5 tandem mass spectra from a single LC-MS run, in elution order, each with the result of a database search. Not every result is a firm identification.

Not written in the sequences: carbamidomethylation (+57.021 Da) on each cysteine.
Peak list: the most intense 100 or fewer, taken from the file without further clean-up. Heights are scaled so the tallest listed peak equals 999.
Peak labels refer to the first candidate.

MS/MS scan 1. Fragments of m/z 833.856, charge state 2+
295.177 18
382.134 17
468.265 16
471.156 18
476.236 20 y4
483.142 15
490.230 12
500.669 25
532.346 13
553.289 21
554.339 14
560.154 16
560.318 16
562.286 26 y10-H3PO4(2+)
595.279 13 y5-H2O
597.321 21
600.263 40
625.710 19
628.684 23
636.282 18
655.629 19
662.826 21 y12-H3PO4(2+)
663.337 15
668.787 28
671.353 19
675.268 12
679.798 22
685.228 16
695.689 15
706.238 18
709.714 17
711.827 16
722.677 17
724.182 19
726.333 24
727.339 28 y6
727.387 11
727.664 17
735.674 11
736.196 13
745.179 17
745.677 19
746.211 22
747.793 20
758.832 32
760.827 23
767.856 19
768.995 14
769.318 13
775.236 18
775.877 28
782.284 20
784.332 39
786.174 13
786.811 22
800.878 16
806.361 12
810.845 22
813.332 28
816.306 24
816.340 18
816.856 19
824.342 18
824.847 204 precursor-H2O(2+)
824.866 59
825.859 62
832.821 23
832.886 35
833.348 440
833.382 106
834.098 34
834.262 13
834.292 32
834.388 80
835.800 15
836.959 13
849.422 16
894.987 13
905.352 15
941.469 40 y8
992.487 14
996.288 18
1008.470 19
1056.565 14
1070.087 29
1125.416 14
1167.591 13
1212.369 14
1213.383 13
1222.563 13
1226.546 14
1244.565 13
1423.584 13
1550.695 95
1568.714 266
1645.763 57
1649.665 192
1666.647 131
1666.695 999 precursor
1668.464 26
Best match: EDSNS[Phospho]LTLNHEAEK
Probability: 70%
Also possible: EDS[Phospho]NSLTLNHEAEK (prob. 20%)
These differ only in where the modification sits.

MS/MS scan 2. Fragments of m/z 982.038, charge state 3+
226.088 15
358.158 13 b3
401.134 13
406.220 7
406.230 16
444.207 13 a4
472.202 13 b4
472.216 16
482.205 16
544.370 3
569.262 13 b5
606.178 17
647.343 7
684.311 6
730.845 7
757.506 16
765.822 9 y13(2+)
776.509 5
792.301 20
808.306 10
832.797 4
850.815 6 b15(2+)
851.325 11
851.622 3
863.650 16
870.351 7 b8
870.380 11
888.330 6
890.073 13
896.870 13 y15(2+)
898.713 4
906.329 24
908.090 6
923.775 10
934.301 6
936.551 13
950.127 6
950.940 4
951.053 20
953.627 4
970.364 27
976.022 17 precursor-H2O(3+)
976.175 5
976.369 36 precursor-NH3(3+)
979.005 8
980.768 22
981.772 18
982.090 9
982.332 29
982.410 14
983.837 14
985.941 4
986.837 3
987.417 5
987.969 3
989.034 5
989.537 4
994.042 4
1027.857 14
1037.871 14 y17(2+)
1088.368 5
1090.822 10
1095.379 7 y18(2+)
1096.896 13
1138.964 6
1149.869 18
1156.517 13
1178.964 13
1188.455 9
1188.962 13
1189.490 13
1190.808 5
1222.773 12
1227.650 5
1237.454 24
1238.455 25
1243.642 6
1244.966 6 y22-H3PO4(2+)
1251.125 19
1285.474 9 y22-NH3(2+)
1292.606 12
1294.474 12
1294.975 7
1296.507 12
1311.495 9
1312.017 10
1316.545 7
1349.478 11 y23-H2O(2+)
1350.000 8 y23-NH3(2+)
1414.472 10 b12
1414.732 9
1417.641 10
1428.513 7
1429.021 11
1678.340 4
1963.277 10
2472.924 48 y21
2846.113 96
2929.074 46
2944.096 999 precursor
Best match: VEENPDADS[Phospho]DFDAKSSADDEIEET[Phospho]R
Probability: 25%
Also possible: VEENPDADS[Phospho]DFDAKSS[Phospho]ADDEIEETR (prob. 15%); VEENPDADS[Phospho]DFDAKS[Phospho]SADDEIEETR (prob. 10%); something unlisted (prob. 50%)
These differ only in where the modification sits.

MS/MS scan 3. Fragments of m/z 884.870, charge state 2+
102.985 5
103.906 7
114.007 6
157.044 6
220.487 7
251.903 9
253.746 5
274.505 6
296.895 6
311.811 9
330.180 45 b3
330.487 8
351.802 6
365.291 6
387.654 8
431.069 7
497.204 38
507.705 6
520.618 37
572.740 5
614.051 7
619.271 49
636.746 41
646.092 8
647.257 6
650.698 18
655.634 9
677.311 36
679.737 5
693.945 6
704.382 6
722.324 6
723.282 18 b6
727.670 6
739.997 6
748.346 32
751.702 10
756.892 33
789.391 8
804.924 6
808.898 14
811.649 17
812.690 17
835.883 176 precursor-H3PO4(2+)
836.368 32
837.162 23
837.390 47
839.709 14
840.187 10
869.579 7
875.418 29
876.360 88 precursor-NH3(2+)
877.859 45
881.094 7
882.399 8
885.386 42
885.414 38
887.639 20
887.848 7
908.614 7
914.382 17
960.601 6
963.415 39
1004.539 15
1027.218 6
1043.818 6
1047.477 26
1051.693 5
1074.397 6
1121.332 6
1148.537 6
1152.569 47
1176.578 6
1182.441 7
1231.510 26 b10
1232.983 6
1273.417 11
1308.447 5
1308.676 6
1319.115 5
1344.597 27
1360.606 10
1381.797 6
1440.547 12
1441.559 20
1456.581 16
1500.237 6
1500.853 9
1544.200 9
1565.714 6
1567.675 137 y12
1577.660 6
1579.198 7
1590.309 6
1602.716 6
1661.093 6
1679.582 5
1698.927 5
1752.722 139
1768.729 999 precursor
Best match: NSKS[Phospho]PEEHLEEMMK
Probability: 85%
Also possible: something unlisted (prob. 15%)
PTMs: phosphorylation on S4
Formula: C69H114N19O29PS2

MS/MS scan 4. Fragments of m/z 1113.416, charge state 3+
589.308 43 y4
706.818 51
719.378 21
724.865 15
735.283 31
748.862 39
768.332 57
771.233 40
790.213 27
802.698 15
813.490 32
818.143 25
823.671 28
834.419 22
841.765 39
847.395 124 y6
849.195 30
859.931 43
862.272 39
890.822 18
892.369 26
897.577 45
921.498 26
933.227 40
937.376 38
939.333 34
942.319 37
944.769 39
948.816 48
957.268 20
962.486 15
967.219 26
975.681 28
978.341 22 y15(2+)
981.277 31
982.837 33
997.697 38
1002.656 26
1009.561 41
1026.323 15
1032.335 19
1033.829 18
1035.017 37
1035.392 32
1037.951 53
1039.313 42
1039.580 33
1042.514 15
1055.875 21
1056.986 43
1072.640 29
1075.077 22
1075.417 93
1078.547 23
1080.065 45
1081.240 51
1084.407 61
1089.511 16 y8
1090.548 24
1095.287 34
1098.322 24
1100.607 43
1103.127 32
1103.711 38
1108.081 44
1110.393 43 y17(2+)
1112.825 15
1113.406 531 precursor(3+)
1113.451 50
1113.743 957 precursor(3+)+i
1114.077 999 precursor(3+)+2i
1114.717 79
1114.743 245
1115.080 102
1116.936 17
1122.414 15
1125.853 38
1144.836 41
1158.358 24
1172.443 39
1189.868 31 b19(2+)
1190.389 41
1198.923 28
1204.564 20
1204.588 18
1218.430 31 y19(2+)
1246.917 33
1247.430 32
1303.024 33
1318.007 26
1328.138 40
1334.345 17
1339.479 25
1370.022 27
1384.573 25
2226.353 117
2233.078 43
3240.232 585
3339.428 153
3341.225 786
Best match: TEQDHYETDYTT[Phospho]GGES[Phospho]CDELEEDWIR
Probability: 40%
Also possible: TEQDHYETDYT[Phospho]TGGES[Phospho]CDELEEDWIR (prob. 25%); TEQDHYETDY[Phospho]TTGGES[Phospho]CDELEEDWIR (prob. 15%); something unlisted (prob. 20%)
These differ only in where the modification sits.

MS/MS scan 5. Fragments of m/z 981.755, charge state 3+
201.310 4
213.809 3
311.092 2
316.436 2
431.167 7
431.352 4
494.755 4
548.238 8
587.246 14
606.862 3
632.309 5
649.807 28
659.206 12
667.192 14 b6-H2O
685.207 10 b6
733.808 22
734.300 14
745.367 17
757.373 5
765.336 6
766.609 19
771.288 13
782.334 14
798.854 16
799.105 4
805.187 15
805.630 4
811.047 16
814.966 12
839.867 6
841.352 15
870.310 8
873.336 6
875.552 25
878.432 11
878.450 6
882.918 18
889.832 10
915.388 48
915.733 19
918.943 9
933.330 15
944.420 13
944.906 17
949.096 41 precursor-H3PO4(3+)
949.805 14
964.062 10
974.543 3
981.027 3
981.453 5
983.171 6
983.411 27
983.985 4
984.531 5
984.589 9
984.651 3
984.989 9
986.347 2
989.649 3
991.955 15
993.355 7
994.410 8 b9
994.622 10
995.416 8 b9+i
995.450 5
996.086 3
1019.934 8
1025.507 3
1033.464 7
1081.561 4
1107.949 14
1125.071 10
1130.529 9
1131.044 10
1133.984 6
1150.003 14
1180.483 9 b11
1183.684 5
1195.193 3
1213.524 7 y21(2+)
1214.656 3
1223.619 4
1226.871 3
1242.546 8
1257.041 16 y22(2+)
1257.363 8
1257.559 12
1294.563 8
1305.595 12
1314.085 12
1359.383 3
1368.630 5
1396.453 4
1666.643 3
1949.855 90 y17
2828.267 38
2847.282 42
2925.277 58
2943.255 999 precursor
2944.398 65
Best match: AEETSS[Phospho]PVIGELWS[Phospho]PDQTAEASHVSR
Probability: 20%
Also possible: AEETSS[Phospho]PVIGELWSPDQTAEAS[Phospho]HVSR (prob. 10%); AEETSS[Phospho]PVIGELWSPDQTAEASHVS[Phospho]R (prob. 10%); AEETS[Phospho]SPVIGELWS[Phospho]PDQTAEASHVSR (prob. 5%); something unlisted (prob. 55%)
These differ only in where the modification sits.

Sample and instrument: Sample from Homo sapiens. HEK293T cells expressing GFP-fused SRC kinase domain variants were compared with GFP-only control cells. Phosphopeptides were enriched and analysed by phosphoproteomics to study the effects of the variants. Experimental condition: strain: HEK293T; material: cell lysate; extract: TiO2 phosphopeptide enrichment; genotype: GFP only (control). The protease here was trypsin.